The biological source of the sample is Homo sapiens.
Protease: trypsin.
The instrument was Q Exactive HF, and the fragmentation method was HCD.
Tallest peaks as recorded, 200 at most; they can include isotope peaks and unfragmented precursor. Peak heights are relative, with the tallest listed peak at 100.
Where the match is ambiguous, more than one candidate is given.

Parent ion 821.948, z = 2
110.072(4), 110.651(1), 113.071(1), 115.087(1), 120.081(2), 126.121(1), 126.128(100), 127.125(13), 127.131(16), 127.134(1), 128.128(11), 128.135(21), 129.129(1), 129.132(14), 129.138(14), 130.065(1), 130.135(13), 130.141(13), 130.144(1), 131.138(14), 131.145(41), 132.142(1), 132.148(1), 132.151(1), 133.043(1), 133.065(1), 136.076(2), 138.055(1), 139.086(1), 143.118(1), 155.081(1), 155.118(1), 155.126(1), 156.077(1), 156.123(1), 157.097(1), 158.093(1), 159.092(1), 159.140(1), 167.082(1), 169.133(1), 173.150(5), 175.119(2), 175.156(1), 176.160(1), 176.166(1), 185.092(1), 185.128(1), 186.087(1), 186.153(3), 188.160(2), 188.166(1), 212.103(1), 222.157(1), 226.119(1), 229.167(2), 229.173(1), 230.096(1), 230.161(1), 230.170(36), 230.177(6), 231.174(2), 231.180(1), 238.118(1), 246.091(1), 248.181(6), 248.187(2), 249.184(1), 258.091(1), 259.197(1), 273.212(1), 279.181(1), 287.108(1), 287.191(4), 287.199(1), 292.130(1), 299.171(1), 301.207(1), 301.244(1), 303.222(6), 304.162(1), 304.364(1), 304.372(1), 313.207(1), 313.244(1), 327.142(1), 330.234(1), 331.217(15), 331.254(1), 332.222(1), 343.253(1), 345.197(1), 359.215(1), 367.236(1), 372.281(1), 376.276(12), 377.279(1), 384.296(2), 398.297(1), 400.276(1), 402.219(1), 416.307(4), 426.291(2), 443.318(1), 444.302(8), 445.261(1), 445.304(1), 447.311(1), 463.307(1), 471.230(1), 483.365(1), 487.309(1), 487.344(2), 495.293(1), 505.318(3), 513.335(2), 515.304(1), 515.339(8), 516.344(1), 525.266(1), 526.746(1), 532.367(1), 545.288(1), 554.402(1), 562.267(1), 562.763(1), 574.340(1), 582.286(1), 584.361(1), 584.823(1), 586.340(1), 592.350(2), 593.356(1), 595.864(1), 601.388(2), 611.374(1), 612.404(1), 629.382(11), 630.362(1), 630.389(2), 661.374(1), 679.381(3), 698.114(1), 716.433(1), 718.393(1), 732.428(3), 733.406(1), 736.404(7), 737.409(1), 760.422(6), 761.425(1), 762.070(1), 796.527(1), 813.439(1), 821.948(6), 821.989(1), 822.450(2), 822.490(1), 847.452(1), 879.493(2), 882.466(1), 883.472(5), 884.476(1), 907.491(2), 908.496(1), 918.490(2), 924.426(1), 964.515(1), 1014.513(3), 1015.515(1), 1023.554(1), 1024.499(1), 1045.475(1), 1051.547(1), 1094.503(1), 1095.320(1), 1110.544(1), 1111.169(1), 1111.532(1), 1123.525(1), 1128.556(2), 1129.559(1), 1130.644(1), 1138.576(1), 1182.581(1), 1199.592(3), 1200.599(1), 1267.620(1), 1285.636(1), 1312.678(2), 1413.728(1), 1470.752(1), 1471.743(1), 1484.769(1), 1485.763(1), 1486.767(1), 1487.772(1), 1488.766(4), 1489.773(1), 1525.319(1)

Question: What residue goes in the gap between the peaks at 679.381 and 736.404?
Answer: Measured gap 57.023 versus residue mass 57.021: a match to glycine (G).

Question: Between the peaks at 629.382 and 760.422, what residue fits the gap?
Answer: For a gap of 131.040, the match is methionine (M), with residue mass 131.040.

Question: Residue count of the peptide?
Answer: Residues: 11.

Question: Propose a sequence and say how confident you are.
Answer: (+229.16)-TIANMFGSSEK(+229.16), high, 99%

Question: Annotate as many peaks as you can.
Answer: 126.128 [reporter]; 131.145 [reporter]; 230.170 [intact tag]; 128.135 [reporter]; 127.131 [reporter]; 331.217 [b1]; 129.132 [reporter]; 131.138 [reporter]; 129.138 [reporter]; 127.125 [reporter]; 130.141 [reporter]; 130.135 [reporter]; 376.276 [y1]; 128.128 [reporter]; 629.382 [b4]; 444.302 [b2]; 515.339 [b3]; 736.404 [y5]; 760.422 [b5]; 303.222 [a1]; 821.948 [precursor^2+]; 883.472 [y6]; 416.307 [a2]; 1199.592 [y9]; 1014.513 [y7]; 732.428 [a5]; 679.381 [y4]; 505.318 [y2]; 1128.556 [y8]; 592.350 [y3]; 907.491 [b6]; 601.388 [a4]; 487.344 [a3]; 426.291 [b2-18]; 822.450 [precursor^2+ isotope]; 120.081 [Imm-F]; 231.174 [intact tag isotope]; 1312.678 [y10]; 630.389 [b4 isotope]; 879.493 [a6]; 964.515 [b7]; 487.309 [y2-18]; 132.148 [reporter isotope]; 299.171 [int(IAN)]; 1051.547 [b8]; 884.476 [y6 isotope]; 377.279 [y1 isotope]; 1200.599 [y9 isotope]; 1023.554 [a8]; 1267.620 [b10]; 1138.576 [b9]; 185.128 [int(IA)]; 1015.515 [y7 isotope]; 186.087 [int(AN)]; 516.344 [b3 isotope]; 661.374 [y4-18]; 1111.532 [y8-17]; 246.091 [int(NM)]; 445.304 [b2 isotope]; 132.142 [reporter isotope]; 574.340 [y3-18]; 332.222 [b1 isotope]; 1110.544 [y8-18]; 129.129 [reporter]; 761.425 [b5 isotope]; 611.374 [b4-18]; 737.409 [y5 isotope]; 813.439 [precursor-17^2+]; 593.356 [y3 isotope]; 127.134 [reporter]; 908.496 [b6 isotope]; 158.093 [int(AN-28)]; 1129.559 [y8 isotope]; 292.130 [int(FGS)]; 718.393 [y5-18]; 126.121 [reporter]; 130.144 [reporter]

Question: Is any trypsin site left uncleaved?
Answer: Count: 0.